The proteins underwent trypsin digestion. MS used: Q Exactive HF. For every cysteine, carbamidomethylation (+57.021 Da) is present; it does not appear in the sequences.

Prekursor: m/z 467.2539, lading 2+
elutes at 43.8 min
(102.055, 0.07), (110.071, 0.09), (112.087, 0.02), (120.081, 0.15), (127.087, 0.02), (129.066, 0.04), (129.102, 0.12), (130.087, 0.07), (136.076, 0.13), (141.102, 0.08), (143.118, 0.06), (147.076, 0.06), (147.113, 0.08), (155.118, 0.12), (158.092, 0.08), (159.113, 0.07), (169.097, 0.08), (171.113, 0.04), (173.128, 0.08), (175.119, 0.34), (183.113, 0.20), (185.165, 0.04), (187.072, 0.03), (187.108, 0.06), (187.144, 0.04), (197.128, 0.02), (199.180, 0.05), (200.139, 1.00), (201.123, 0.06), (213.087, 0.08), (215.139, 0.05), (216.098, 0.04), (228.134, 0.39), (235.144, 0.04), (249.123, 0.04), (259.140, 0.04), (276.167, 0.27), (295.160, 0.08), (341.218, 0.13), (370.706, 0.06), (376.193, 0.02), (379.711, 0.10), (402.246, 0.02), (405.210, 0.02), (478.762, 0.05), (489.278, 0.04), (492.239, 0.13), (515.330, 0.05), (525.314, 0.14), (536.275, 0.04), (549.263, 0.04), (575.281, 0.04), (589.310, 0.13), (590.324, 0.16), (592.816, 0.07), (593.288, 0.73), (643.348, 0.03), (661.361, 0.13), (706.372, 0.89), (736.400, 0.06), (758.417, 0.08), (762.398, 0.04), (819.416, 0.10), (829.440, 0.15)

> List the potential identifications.
NLITSETR
Conf.: almost certain

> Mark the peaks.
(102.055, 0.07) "immonium E", (110.071, 0.09) "?", (112.087, 0.02) "immonium R-NH3", (120.081, 0.15) "?", (127.087, 0.02) "?", (129.066, 0.04) "?", (129.102, 0.12) "?", (130.087, 0.07) "?", (136.076, 0.13) "?", (141.102, 0.08) "?", (143.118, 0.06) "?", (147.076, 0.06) "?", (147.113, 0.08) "?", (155.118, 0.12) "?", (158.092, 0.08) "y1-NH3", (159.113, 0.07) "?", (169.097, 0.08) "?", (171.113, 0.04) "?", (173.128, 0.08) "?", (175.119, 0.34) "y1", (183.113, 0.20) "?", (185.165, 0.04) "?", (187.072, 0.03) "?", (187.108, 0.06) "?", (187.144, 0.04) "int. IT-CO", (197.128, 0.02) "int. IT-H2O", (199.180, 0.05) "?", (200.139, 1.00) "a2", (201.123, 0.06) "?", (213.087, 0.08) "?", (215.139, 0.05) "int. IT", (216.098, 0.04) "?", (228.134, 0.39) "b2", (235.144, 0.04) "?", (249.123, 0.04) "?", (259.140, 0.04) "y2-NH3", (276.167, 0.27) "y2", (295.160, 0.08) "?", (341.218, 0.13) "b3", (370.706, 0.06) "?", (376.193, 0.02) "?", (379.711, 0.10) "?", (402.246, 0.02) "?", (405.210, 0.02) "y3", (478.762, 0.05) "?", (489.278, 0.04) "?", (492.239, 0.13) "y4", (515.330, 0.05) "?", (525.314, 0.14) "?", (536.275, 0.04) "?", (549.263, 0.04) "?", (575.281, 0.04) "y5-H2O", (589.310, 0.13) "?", (590.324, 0.16) "?", (592.816, 0.07) "?", (593.288, 0.73) "y5", (643.348, 0.03) "?", (661.361, 0.13) "?", (706.372, 0.89) "y6", (736.400, 0.06) "?", (758.417, 0.08) "?", (762.398, 0.04) "?", (819.416, 0.10) "?", (829.440, 0.15) "?"

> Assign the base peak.
The peak at m/z 200.139 is assigned to a2, which represents the first 2 residues (NL), charge 1+, minus CO.